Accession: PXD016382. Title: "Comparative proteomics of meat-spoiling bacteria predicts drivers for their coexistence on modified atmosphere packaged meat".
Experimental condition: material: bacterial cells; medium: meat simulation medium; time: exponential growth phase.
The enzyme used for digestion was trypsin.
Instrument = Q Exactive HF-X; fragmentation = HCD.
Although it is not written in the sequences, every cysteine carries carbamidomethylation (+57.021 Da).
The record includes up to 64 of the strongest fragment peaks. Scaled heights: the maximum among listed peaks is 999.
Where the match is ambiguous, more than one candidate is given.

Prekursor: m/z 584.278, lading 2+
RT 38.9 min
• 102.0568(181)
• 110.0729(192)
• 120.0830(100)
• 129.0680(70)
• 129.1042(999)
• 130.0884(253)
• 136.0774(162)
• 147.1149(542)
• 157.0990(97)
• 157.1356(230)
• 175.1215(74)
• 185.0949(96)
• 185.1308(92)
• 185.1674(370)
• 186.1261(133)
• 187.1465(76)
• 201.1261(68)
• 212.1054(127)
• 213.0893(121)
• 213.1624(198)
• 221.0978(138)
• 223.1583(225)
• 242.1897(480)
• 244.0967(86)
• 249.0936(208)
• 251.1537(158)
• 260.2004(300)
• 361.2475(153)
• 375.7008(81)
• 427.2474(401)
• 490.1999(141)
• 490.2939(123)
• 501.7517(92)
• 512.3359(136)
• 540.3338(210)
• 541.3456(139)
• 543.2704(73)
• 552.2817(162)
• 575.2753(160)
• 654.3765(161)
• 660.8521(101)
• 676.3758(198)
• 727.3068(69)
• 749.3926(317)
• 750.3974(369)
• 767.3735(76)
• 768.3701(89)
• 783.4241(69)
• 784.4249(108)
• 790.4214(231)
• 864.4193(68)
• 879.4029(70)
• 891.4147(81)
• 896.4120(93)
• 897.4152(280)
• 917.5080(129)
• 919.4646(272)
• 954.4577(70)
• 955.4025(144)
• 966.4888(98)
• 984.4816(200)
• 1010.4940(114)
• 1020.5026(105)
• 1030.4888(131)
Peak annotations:
147.1149 y1
260.2004 y2
361.2475 y3
490.2939 y4
676.3758 y5
790.4214 y6
919.4646 y7
249.0936 b2
129.1042 y1-H2O
130.0884 y1-NH3
242.1897 y2-H2O
501.7517 y8-H2O^2
185.0949 b2-CH4SO
221.0978 a2
552.2817 p-CH4SO^2
575.2753 p-H2O^2
102.0568 imm. E
Shortlist:
1) M[Oxidation]TENWETIK 99%
Elemental formula: C50H78N12O18S
Cleavages seen: 7 of 8
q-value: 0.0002
Observed mass: 1166.541 Da
Order taken from the database: M1-T2